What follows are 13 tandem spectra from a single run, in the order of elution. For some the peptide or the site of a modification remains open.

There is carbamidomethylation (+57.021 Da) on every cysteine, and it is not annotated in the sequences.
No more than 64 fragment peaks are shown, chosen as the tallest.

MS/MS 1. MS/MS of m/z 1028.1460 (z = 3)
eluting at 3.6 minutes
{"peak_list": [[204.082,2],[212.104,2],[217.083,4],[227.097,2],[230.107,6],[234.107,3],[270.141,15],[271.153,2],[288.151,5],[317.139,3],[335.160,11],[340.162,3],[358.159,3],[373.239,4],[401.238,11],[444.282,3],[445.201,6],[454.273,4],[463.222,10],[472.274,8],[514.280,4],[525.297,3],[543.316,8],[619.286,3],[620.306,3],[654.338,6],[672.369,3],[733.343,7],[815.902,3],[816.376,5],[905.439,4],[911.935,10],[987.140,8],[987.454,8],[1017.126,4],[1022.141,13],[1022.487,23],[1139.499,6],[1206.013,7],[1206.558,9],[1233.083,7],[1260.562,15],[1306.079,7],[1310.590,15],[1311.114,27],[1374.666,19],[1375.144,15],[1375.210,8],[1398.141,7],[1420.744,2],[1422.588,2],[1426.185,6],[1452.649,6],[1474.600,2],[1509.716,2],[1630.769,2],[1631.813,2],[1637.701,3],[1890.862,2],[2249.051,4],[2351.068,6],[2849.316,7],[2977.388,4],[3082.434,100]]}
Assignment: SSLLAAEGEGEGHVDGQGKPEEATNGVQTQS (prob. 90%)
Labelled peaks: y2-NH3 = 217.083, y2 = 234.107, b3-H2O = 270.141, b3 = 288.151, y3 = 335.160, b4 = 401.238, a5 = 444.282, y4-H2O = 445.201, b5-H2O = 454.273, y4 = 463.222, b5 = 472.274, b6-H2O = 525.297, b6 = 543.316, b7-H2O = 654.338, b7 = 672.369, y7 = 733.343, y16^2 = 815.902, y8-H2O = 816.376, y9 = 905.439, b19^2 = 911.935, p-H2O^3 = 1022.141, p-NH3^3 = 1022.487, y12 = 1260.562, y26^2 = 1306.079, b27^2 = 1310.590, b28^2 = 1374.666, y28^2 = 1398.141, b15 = 1452.649, y16 = 1630.769, b23 = 2249.051, b29 = 2849.316, b30 = 2977.388, p = 3082.434

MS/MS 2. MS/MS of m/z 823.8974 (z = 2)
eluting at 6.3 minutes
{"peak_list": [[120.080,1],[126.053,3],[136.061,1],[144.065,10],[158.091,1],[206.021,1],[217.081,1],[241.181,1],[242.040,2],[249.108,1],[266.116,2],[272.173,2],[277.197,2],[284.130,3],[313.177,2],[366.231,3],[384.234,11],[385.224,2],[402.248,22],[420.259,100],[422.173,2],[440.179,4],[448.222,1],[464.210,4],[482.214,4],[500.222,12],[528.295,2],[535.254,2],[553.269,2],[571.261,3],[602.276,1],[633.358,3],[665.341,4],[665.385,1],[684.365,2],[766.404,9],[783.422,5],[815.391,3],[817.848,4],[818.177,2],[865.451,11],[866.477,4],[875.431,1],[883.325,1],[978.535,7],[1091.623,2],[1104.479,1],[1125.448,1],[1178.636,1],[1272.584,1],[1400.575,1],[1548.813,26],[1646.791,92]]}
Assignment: S[Phospho]VDSSLLVTHQQPR (prob. 90%)
Labelled peaks: y1-NH3 = 158.091, y2 = 272.173, y4 = 528.295, b6-H3PO4 = 571.261, y11^2 = 633.358, y5 = 665.341, b7-H3PO4 = 684.365, y6 = 766.404, b8-H3PO4 = 783.422, p-NH3^2 = 815.391, y7 = 865.451, y8 = 978.535, y9 = 1091.623, p = 1646.791

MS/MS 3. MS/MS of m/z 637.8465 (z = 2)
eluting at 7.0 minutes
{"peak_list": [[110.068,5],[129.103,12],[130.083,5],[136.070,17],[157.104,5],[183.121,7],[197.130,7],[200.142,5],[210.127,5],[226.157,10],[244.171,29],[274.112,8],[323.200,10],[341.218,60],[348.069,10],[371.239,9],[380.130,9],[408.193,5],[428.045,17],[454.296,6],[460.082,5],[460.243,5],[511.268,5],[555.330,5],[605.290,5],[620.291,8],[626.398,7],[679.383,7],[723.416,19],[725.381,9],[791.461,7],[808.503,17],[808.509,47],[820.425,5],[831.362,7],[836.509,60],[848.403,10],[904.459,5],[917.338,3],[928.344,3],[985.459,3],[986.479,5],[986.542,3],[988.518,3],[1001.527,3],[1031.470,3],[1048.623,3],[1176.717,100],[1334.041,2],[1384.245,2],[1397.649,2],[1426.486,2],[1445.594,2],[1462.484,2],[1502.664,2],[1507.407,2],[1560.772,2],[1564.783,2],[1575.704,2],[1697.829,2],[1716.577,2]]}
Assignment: RLTPSVS[Phospho]LPPK (prob. 85%); RLTPS[Phospho]VSLPPK (prob. 5%)
Labelled peaks for the leading candidate: y1-H2O = 129.103, y2-H2O = 226.157, y3 = 341.218, b3 = 371.239, y4 = 454.296, b5 = 555.330, b7-H3PO4 = 723.416, b8-H3PO4 = 836.509, y8 = 904.459

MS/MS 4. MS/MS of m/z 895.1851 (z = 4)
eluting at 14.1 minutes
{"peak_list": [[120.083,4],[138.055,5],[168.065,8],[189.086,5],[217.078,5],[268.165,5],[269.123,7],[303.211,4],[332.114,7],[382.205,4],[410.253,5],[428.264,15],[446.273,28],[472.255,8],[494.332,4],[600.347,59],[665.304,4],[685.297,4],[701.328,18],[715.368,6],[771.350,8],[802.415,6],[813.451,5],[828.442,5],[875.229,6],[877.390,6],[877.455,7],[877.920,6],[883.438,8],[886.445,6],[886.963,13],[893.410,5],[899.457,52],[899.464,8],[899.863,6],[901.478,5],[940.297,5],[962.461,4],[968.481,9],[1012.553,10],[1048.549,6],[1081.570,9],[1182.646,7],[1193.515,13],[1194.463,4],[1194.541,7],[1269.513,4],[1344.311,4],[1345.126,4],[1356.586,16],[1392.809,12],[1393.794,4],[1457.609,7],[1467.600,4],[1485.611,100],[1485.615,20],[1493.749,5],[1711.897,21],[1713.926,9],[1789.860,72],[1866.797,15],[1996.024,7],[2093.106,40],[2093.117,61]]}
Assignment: SEDFNTLRDDYEPGNLGFDPLGLLPSDPAERK (prob. 90%)
Labelled peaks: imm(F) = 120.083, a2 = 189.086, b2 = 217.078, internal-PLG = 268.165, internal-PGN = 269.123, y2 = 303.211, b3 = 332.114, internal-PGNL = 382.205, internal-PLGLL = 494.332, y5 = 600.347, y6 = 715.368, y7 = 802.415, y8 = 899.457, y9 = 1012.553, y11 = 1182.646, b10 = 1193.515, b11 = 1356.586, y13 = 1392.809, a12 = 1457.609, b12-H2O = 1467.600, b12 = 1485.611, y16 = 1711.897, b16 = 1866.797, y19 = 1996.024, y20 = 2093.106

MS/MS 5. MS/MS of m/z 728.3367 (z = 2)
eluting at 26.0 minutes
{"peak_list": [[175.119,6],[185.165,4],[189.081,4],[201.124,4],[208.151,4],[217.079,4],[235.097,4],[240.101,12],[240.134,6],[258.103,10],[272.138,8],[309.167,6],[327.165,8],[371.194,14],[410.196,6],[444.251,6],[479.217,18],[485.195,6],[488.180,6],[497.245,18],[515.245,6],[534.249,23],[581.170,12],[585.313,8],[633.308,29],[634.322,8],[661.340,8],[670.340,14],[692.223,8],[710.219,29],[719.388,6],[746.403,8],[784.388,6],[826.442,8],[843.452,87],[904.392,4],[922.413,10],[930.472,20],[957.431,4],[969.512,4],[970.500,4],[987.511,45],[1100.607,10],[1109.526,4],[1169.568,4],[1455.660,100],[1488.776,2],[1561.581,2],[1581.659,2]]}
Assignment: S[Phospho]TSLGSPIVGGMNR (prob. 40%); STS[Phospho]LGSPIVGGMNR (prob. 35%); ST[Phospho]SLGSPIVGGMNR (prob. 20%)
Labelled peaks for the leading candidate: y1 = 175.119, internal-SL = 201.124, y2-NH3 = 272.138, b4-H3PO4 = 371.194, b6-H3PO4 = 515.245, y5 = 534.249, y12-H2O^2 = 585.313, y6 = 633.308, y7 = 746.403, y8 = 843.452, b9 = 922.413, y9 = 930.472, y10-H2O = 969.512, y10 = 987.511, y11 = 1100.607, p = 1455.660

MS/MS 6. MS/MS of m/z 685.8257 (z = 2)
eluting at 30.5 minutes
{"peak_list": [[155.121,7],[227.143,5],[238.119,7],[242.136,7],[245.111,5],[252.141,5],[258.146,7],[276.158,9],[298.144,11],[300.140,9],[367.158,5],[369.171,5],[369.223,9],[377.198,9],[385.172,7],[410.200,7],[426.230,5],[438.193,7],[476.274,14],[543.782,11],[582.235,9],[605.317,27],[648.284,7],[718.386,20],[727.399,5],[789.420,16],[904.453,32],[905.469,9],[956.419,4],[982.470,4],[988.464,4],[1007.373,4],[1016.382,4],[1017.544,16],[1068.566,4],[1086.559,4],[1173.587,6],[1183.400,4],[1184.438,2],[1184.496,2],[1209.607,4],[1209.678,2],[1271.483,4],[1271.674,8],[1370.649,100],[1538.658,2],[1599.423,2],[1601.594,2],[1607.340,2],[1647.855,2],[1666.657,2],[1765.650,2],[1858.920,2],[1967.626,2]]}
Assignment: VSS[Phospho]LDALEVTEK (prob. 85%); VS[Phospho]SLDALEVTEK (prob. 15%)
Labelled peaks for the leading candidate: y2-H2O = 258.146, y2 = 276.158, y3 = 377.198, y4 = 476.274, y10-H3PO4^2 = 543.782, y5 = 605.317, y6 = 718.386, y7 = 789.420, y8 = 904.453, y9 = 1017.544, y10-H3PO4 = 1086.559, y11-H3PO4 = 1173.587

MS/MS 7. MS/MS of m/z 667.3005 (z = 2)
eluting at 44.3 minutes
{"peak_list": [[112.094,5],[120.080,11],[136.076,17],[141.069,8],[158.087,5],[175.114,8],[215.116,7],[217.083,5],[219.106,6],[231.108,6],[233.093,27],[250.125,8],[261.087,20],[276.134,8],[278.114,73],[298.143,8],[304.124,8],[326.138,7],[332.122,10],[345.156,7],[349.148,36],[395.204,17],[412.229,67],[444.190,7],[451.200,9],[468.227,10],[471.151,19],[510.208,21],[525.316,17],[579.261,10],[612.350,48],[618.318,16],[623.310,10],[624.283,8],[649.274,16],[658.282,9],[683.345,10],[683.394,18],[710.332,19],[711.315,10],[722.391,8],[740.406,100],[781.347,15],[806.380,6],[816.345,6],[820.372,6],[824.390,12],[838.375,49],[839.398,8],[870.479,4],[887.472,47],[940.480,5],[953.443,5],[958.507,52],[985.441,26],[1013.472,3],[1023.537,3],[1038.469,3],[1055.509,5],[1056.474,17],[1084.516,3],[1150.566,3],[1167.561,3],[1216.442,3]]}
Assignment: YNAFGASLPS[Phospho]AR (prob. 99%)
Labelled peaks: imm(F) = 120.080, imm(Y) = 136.076, b2-NH3 = 261.087, internal-AFG = 276.134, b2 = 278.114, b3-NH3 = 332.122, b3 = 349.148, y4-H3PO4 = 412.229, y4 = 510.208, y5-H3PO4 = 525.316, y6-H3PO4 = 612.350, p-H3PO4^2 = 618.318, b6 = 624.283, p-H2O^2 = 658.282, y7-H3PO4 = 683.394, y6 = 710.332, b7 = 711.315, y8-H3PO4 = 740.406, y7 = 781.347, b8-H2O = 806.380, y8-H2O = 820.372, b8 = 824.390, y8 = 838.375, y9-H3PO4 = 887.472, y10-H3PO4 = 958.507, y9 = 985.441, y10-H2O = 1038.469, y10 = 1056.474

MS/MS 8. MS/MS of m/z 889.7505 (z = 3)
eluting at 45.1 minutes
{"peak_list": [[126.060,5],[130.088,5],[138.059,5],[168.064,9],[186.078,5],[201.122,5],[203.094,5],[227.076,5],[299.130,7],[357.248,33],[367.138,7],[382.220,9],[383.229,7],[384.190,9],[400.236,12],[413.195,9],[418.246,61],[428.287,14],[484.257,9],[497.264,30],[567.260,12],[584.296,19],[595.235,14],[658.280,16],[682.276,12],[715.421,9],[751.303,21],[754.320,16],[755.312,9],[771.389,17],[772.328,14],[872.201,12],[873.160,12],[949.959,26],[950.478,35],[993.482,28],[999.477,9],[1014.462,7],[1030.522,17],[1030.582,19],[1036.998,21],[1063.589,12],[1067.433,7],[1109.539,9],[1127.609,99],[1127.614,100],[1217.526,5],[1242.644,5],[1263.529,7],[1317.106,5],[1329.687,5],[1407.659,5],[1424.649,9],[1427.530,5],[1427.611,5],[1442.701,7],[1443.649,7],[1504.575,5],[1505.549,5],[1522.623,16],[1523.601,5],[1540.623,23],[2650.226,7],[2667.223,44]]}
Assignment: SLS[Phospho]NLSSPSGSGANSNPPAM[Oxidation]SSLAPIK (prob. 80%); S[Phospho]LSNLSSPSGSGANSNPPAM[Oxidation]SSLAPIK (prob. 10%)
Labelled peaks for the leading candidate: y1-NH3 = 130.088, b2 = 201.122, y3 = 357.248, b4-H3PO4 = 384.190, y4 = 428.287, b5-H3PO4 = 497.264, b6-H3PO4 = 584.296, b6 = 682.276, y7 = 715.421, b7-H2O = 751.303, y20^2 = 949.959, y21^2 = 993.482, b11-H3PO4 = 999.477, y22^2 = 1036.998, y11 = 1127.614, b16-H2O = 1522.623, b16-NH3 = 1523.601, b16 = 1540.623, p = 2667.223

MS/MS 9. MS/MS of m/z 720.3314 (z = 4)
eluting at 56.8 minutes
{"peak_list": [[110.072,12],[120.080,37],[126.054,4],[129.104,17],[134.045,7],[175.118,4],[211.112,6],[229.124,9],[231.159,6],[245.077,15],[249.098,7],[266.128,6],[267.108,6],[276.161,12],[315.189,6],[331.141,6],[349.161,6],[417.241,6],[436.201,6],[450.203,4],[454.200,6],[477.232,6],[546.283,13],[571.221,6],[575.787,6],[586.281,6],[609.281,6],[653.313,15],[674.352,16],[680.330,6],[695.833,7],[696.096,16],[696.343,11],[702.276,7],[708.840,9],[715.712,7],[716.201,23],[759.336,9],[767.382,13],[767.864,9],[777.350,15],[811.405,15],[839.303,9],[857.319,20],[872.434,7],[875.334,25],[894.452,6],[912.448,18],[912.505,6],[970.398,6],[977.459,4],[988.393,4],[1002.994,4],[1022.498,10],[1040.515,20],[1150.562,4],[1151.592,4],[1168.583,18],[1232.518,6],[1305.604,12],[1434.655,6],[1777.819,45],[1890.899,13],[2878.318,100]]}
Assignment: KFSGGS[Phospho]GSSILDEVEHQQTHQELER (prob. 40%); KFS[Phospho]GGSGSSILDEVEHQQTHQELER (prob. 35%); KFSGGSGS[Phospho]SILDEVEHQQTHQELER (prob. 15%); KFSGGSGSS[Phospho]ILDEVEHQQTHQELER (prob. 5%)
Labelled peaks for the leading candidate: imm(H) = 110.072, imm(F) = 120.080, y1 = 175.118, internal-DE = 245.077, internal-EH-H2O = 249.098, internal-EH = 267.108, y3 = 417.241, y4 = 546.283, y9-H2O^2 = 575.787, y10^2 = 653.313, y5 = 674.352, p-H3PO4^4 = 695.833, y11-H2O^2 = 708.840, y12^2 = 767.382, b9-H3PO4 = 777.350, y6 = 811.405, b9-H2O = 857.319, b9 = 875.334, y7-H2O = 894.452, y7 = 912.448, b10-H2O = 970.398, y8-H2O = 1022.498, y8 = 1040.515, y9-H2O = 1150.562, y9 = 1168.583, y10 = 1305.604, y11 = 1434.655, y14 = 1777.819, y15 = 1890.899

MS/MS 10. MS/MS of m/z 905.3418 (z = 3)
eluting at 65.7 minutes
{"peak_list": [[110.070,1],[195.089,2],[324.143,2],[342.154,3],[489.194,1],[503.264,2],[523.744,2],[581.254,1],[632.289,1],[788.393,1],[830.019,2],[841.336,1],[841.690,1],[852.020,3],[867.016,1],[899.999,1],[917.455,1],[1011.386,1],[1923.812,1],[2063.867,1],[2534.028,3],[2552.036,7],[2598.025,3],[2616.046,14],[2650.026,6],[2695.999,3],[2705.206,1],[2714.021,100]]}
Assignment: HGFM[Oxidation]GM[Oxidation]GGGSSSSSSS[Phospho]DEEREGAAER (prob. 15%); HGFM[Oxidation]GM[Oxidation]GGGSSSSS[Phospho]SSDEEREGAAER (prob. 10%); HGFM[Oxidation]GM[Oxidation]GGGSSS[Phospho]SSSSDEEREGAAER (prob. 10%); HGFM[Oxidation]GM[Oxidation]GGGSS[Phospho]SSSSSDEEREGAAER (prob. 10%)
Labelled peaks for the leading candidate: imm(H) = 110.070, b2 = 195.089, b3-H2O = 324.143, b3 = 342.154, b4 = 489.194, y5 = 503.264, y9^2 = 523.744, y10^2 = 581.254, y6 = 632.289, y7 = 788.393, y8 = 917.455, y20^2 = 1011.386, y20-H3PO4 = 1923.812

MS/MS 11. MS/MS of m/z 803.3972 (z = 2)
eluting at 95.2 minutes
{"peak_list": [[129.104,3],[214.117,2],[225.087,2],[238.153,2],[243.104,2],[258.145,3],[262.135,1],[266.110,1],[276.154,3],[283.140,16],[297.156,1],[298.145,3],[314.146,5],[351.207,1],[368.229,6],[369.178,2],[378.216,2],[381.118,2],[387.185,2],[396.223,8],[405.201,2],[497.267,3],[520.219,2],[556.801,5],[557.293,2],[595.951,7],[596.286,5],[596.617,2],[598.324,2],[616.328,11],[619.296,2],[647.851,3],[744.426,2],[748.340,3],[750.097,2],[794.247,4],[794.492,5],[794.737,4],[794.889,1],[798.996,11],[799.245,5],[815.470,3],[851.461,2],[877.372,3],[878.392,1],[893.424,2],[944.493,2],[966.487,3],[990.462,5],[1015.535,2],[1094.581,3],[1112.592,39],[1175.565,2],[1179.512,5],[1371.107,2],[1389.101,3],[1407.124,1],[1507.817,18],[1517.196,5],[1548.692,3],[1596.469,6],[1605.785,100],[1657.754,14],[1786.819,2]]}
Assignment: VNS[Phospho]IPAEAKPSAVDK (prob. 99%)
Labelled peaks: y1-H2O = 129.104, b2 = 214.117, internal-SAV = 258.145, y2 = 262.135, b3-H3PO4 = 283.140, internal-PAEA = 369.178, b3 = 381.118, b4-H3PO4 = 396.223, internal-PAEAK = 497.267, y11^2 = 556.801, y6-H2O = 598.324, y6 = 616.328, y13-H3PO4^2 = 647.851, y7 = 744.426, p-NH3^2 = 794.889, y8 = 815.470, y9 = 944.493, b9 = 990.462, y10 = 1015.535, y11-H2O = 1094.581, y11 = 1112.592, p = 1605.785

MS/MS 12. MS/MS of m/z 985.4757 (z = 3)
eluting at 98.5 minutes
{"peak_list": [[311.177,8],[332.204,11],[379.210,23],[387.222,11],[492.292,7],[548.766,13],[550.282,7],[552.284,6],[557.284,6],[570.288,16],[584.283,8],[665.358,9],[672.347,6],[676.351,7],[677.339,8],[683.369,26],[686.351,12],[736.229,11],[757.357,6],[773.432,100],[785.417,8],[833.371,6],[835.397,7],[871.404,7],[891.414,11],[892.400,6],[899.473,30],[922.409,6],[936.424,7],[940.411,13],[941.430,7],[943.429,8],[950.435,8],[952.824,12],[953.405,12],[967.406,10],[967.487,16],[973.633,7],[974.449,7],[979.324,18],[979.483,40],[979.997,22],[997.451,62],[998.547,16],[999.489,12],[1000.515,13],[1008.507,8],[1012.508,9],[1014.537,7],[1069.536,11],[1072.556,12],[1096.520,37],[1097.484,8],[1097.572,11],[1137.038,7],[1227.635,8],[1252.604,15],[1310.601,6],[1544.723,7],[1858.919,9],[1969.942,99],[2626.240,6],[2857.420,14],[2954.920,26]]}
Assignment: LSQPGSLGGNTGPGSSFGTGVVGS[Phospho]PPSIGFR (prob. 90%)
Labelled peaks: b3-H2O = 311.177, y3 = 379.210, y7^2 = 387.222, y4 = 492.292, y10^2 = 548.766, b6-H2O = 552.284, b6 = 570.288, b7-H2O = 665.358, y13^2 = 677.339, b7 = 683.369, y7 = 773.432, y9-H3PO4 = 899.473, y8-H2O = 922.409, y8 = 940.411, y19^2 = 943.429, p-H3PO4^3 = 952.824, p-H2O^3 = 979.483, y9 = 997.451, y10-H3PO4 = 998.547, b11 = 1012.508, b12 = 1069.536, y10 = 1096.520, y12 = 1252.604, b17 = 1544.723, b21 = 1858.919, y28 = 2626.240

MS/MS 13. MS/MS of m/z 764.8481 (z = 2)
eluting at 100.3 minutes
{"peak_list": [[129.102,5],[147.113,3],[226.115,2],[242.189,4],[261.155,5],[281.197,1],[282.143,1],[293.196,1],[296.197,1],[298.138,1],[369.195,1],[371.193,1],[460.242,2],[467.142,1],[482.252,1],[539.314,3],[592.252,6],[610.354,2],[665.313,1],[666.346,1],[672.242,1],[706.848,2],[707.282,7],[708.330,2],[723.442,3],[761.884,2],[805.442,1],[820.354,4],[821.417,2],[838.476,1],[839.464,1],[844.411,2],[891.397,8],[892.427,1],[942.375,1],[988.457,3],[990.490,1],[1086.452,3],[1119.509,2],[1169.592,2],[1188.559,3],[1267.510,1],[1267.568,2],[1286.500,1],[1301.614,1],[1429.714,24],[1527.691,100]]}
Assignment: KLS[Phospho]EVAIDSEDNK isolated at M+1 (prob. 90%)
Labelled peaks: y1-H2O = 129.102, y1 = 147.113, b2 = 242.189, y2 = 261.155, b5-H3PO4 = 539.314, y5 = 592.252, b6-H3PO4 = 610.354, y6 = 707.282, b6 = 708.330, b7-H3PO4 = 723.442, y7 = 820.354, b7 = 821.417, b8-H3PO4 = 838.476, y8 = 891.397, y9 = 990.490, y10 = 1119.509, y11-H3PO4 = 1188.559, b11 = 1267.568, y11 = 1286.500, y12-H3PO4 = 1301.614, p = 1527.691

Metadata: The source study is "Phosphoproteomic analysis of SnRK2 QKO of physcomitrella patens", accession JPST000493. Sample conditions: organism: Physcomitrella patens. Proteolysis was carried out with trypsin. Source instrument: TripleTOF 5600.